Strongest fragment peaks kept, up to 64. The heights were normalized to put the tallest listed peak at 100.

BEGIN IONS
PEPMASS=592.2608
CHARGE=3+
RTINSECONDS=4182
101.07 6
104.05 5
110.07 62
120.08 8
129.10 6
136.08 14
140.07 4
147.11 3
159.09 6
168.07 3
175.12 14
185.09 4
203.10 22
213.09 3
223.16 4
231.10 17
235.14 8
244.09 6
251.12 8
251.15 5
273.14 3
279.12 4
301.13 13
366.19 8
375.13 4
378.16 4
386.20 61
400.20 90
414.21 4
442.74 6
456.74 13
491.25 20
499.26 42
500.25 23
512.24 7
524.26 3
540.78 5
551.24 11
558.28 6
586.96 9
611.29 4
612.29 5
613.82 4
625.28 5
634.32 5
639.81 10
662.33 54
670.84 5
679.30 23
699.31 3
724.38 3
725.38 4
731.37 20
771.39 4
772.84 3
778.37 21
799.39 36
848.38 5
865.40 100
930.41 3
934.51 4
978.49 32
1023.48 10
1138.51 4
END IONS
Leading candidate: TEFMQDPDEEFMKK
Match confidence: moderate, 70%
Runners-up: anything else - very low, 30%
Neutral mass: 1773.761 Da
Annotated peaks:
203.10 a2
231.10 b2
1023.48 y8
120.08 imm(F)
512.24 y8++
129.10 y1-H2O
101.07 imm(Q)
104.05 imm(M)
625.28 y10-NH3++
1138.51 y9
772.84 y12++
147.11 y1
213.09 b2-H2O
699.31 y11++

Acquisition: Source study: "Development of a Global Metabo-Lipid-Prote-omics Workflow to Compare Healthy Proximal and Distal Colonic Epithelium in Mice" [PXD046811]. The sample comes from Mus musculus. Sample details: genotype: wild type; health: healthy. Digestion of the proteins employed trypsin. The mass spectrometer used was Q Exactive HF-X, with HCD as the fragmentation method.